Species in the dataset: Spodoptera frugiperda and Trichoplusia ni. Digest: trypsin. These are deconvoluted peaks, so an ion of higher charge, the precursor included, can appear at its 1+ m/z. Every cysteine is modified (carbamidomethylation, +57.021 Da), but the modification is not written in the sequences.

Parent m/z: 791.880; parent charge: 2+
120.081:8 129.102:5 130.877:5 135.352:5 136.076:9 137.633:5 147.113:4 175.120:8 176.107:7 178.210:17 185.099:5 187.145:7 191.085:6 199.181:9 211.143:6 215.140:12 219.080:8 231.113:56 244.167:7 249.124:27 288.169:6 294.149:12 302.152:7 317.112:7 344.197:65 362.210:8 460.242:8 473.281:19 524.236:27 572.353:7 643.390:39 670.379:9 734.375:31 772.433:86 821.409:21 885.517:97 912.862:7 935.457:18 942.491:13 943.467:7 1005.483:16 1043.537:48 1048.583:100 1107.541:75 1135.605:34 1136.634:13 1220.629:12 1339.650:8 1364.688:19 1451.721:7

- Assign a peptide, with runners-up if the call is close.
  MSDNSYLEAVQGLR
Match probability: 0.99

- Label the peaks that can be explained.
  136.076 immonium Y, 175.120 y1, 191.085 a2, 219.080 b2, 317.112 SDN internal, 473.281 y4, 572.353 y5, 643.390 y6, 772.433 y7, 885.517 y8, 1048.583 y9, 1135.605 y10, 1364.688 y12, 1451.721 y13

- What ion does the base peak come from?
  Peak at m/z 1048.583, assigned y9: the last 9 residues (YLEAVQGLR), charge 1+.

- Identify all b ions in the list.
  b2.

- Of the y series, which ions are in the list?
  y1, y4, y5, y6, y7, y8, y9, y10, y12 and y13.

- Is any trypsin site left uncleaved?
  None were missed.